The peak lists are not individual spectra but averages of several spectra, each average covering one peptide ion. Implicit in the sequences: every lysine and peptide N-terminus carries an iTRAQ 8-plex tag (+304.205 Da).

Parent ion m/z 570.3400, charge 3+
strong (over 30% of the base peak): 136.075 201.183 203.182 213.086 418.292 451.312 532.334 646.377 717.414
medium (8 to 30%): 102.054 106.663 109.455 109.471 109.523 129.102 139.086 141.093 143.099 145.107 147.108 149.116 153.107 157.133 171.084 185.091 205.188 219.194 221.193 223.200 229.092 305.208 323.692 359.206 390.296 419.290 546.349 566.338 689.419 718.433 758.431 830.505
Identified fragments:
451.312: y1
566.338: y2
418.292: b1
532.334: b2
646.377: b3
717.414: b4
830.505: b5
390.296: a1
689.419: a4
102.054: E immonium
305.208: cleaved tag
419.290: b1 isotope
Match: LNNAILAEDK
Match confidence: 99%
Theoretical neutral mass: 1707.9981 Da | Bond coverage: 7 of 9 | Residues whose order the peaks leave open: L6-E8

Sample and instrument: Source species: Arabidopsis thaliana. Fragmentation was done with HCD.